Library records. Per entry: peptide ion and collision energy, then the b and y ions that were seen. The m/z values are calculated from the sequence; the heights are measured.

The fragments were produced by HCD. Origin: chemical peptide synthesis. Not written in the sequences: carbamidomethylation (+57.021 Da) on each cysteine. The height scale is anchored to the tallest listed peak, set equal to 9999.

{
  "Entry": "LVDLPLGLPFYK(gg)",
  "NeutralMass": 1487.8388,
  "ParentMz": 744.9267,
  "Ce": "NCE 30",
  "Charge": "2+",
  "mass_to_charge": [213.160,261.156,328.187,424.219,441.271,524.795,538.324,571.287,668.340,708.429,781.424,821.513,838.446,951.530,1048.583,1161.667,1276.694],
  "RelativeIntensity": [1999,2300,8900,2700,700,400,300,300,9999,800,500,600,1000,300,6098,400,800],
  "ion": ["b2","y1","b3","y2","b4","y8++","b5","y3","y4","b7","y5","b8","y6","y7","y8","y9","y10"]
}

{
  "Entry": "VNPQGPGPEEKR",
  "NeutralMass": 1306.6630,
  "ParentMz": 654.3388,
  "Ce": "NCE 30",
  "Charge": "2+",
  "mass_to_charge": [175.119,214.119,303.214,435.227,496.251,499.257,547.783,604.805,658.352,812.426,869.448,997.506,1094.559],
  "RelativeIntensity": [200,700,300,300,200,300,9999,900,100,1200,2400,200,1400],
  "ion": ["y1","b2","y2","y8++","b5","y9++","y10++","y11++","y5","y7","y8","y9","y10"]
}

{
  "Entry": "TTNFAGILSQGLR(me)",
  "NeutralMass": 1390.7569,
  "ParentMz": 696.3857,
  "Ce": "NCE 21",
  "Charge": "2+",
  "mass_to_charge": [189.135,203.103,317.146,359.240,464.214,487.299,535.251,574.331,595.338,687.415,705.357,800.499,818.441,857.520,928.557,1075.626],
  "RelativeIntensity": [600,400,800,1500,2300,900,3701,5600,3100,9999,2900,1500,1700,8500,6601,1600],
  "ion": ["y1","b2","b3","y3","b4","y4","b5","y5","y11++","y6","b7","y7","b8","y8","y9","y10"]
}

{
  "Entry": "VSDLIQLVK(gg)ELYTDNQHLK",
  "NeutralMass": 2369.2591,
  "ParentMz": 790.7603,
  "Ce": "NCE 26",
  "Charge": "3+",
  "mass_to_charge": [147.113,187.108,260.197,302.135,397.256,415.219,509.751,528.303,630.815,639.357,656.361,751.884,754.384,758.424,769.445,801.418,855.432,857.960,868.514,921.989,923.483,978.531,1018.495,1035.073,1092.587,1112.584,1131.579,1136.103,1260.622],
  "RelativeIntensity": [1000,2400,1000,4299,1100,4899,800,2300,700,1600,1999,2400,2099,1800,2400,3999,4199,3300,1400,9501,1800,9999,4899,2500,4899,900,1600,4699,1100],
  "ion": ["y1","b2","y2","b3","y3","b4","y8++","b5","y10++","y5","b6","y11++","y6","b12++","b7","y12++","y7","y13++","b8","y14++","b15++","y15++","y8","y16++","y17++","b18++","y9","y18++","y10"]
}

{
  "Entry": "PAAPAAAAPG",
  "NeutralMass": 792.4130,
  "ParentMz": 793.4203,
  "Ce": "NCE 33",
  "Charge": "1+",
  "mass_to_charge": [169.097,173.092,240.134,337.187,408.224,479.261,550.298,554.293,621.336],
  "RelativeIntensity": [2700,1000,9999,3701,4899,6801,8998,1200,6899],
  "ion": ["b2","y2","b3","b4","b5","b6","b7","y7","b8"]
}

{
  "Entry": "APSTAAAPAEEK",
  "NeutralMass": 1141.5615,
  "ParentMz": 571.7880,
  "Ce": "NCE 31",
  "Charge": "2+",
  "mass_to_charge": [147.113,169.097,256.129,276.155,357.177,358.185,405.198,428.214,476.235,499.251,536.269,570.288,573.288,644.325,715.362,786.399,867.421,887.447,974.479,996.463,1071.532],
  "RelativeIntensity": [1100,4299,2199,1899,2500,200,600,2099,200,1600,9999,1100,8998,5497,9701,7797,400,4899,9599,400,500],
  "ion": ["y1","b2","b3","y2","b4","y7++","y3","b5","y4","b6","y11++","b7","y5","y6","y7","y8","b10","y9","y10","b11","y11"]
}

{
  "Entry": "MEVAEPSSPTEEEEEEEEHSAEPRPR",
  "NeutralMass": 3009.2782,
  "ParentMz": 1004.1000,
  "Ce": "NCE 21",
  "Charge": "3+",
  "mass_to_charge": [261.090,360.159,431.196,525.326,560.238,1090.472,1133.988,1177.504,1226.031,1290.552,1326.071,1375.605],
  "RelativeIntensity": [2099,1899,1300,200,3501,400,300,300,9999,1000,1500,400],
  "ion": ["b2","b3","b4","y4","b5","y18++","y19++","y20++","y21++","y22++","y23++","y24++"]
}

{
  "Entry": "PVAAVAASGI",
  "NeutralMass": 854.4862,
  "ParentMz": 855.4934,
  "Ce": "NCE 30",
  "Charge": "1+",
  "mass_to_charge": [197.128,268.166,339.203,438.271,509.308,580.345,667.377],
  "RelativeIntensity": [2300,4399,9999,4599,4199,2099,700],
  "ion": ["b2","b3","b4","b5","b6","b7","b8"]
}

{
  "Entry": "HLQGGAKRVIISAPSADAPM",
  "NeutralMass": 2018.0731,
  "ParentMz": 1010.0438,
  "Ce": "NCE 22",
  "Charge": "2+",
  "mass_to_charge": [247.111,688.297,851.473,886.992],
  "RelativeIntensity": [1250,1250,7499,9999],
  "ion": ["y2","y7","b17++","b18++"]
}

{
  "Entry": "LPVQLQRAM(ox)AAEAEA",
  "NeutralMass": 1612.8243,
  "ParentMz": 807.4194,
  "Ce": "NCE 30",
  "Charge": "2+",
  "mass_to_charge": [211.144,219.098,290.135,310.213,438.271,527.297,551.355,561.251,562.816,598.334,662.856,679.414,698.374,750.877,762.896,835.515,906.552,935.425,1053.587,1063.484,1124.625,1176.568,1195.662,1304.626,1324.704,1395.741,1403.695],
  "RelativeIntensity": [4599,1300,1300,1899,3300,1800,1100,700,2900,4199,9999,500,5800,1600,3899,900,800,1000,1800,1300,1100,1700,2099,1500,1800,1100,900],
  "ion": ["b2","y2","y3","b3","b4","b9++","b5","y6","b10++","b11++","b12++","b6","b13++","y14++","b14++","b7","b8","y9","b9","y10","b10","y11","b11","y12","b12","b13","y13"]
}

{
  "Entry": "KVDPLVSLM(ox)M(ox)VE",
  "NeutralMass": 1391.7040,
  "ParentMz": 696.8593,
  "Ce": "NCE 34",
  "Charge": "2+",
  "mass_to_charge": [148.060,228.171,343.198,370.221,394.164,426.763,440.250,500.281,541.200,553.334,573.799,623.333,652.403,654.284,739.435,741.316,840.384,852.519,999.554,1050.521,1146.590],
  "RelativeIntensity": [2400,700,6000,300,3300,1100,100,5097,2500,2300,1500,200,9999,400,1899,700,200,3100,2900,300,1400],
  "ion": ["y1","b2","b3","b7++","y3","b8++","b4","b9++","y4","b5","b10++","b11++","b6","y5","b7","y6","y7","b8","b9","y9","b10"]
}

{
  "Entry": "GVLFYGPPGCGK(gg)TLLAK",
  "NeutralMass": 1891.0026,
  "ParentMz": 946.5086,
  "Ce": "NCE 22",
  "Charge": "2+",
  "mass_to_charge": [147.113,218.150,270.181,331.234,417.250,444.318,545.366,580.313,628.345,637.334,656.856,734.387,738.387,811.922,844.525,868.464,873.456,1048.492,1158.630,1255.683,1312.704,1475.767],
  "RelativeIntensity": [600,2099,3999,1100,2500,800,900,3200,6498,3100,3200,600,5200,4899,800,2900,1200,600,2600,8300,9999,2800],
  "ion": ["y1","y2","b3","y3","b4","y4","y5","b5","y11++","b6","y12++","b7","y13++","y14++","y7","y15++","b16++","b10","y10","y11","y12","y13"]
}

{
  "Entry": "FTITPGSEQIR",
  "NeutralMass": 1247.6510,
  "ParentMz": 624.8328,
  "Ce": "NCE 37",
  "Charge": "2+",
  "mass_to_charge": [175.119,249.123,288.203,393.709,416.262,444.233,463.255,545.304,632.336,689.358,786.410,887.458,1000.542,1101.590],
  "RelativeIntensity": [600,1600,100,1600,600,200,200,200,500,1899,9999,2500,1600,300],
  "ion": ["y1","b2","y2","y7++","y3","y8++","b4","y4","y5","y6","y7","y8","y9","y10"]
}